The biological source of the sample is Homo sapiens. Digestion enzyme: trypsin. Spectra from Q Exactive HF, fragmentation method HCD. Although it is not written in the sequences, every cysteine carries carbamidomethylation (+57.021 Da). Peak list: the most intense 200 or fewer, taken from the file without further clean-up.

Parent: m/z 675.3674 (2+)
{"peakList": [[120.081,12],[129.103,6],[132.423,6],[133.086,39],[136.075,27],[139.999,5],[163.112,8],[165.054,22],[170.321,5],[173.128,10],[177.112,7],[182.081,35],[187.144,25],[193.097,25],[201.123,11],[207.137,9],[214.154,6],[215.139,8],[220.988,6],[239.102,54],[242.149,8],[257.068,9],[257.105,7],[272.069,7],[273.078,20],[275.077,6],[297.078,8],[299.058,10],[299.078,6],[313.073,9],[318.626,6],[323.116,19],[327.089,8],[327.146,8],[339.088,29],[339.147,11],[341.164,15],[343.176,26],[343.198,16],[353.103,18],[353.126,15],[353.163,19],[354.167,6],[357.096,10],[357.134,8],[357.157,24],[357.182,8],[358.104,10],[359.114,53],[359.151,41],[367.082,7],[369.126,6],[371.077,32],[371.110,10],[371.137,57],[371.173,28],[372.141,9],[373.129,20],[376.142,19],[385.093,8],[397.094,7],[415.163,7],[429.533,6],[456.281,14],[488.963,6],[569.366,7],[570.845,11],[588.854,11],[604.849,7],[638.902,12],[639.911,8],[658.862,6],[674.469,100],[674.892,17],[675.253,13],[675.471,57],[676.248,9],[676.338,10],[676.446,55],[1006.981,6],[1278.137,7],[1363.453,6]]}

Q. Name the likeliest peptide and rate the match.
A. TLQLLNDLSIGY - confident

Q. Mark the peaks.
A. 136.075 imm. Y | 182.081 y1 | 187.144 a2 | 215.139 b2 | 239.102 y2 | 343.198 b3 | 456.281 b4 | 569.366 b5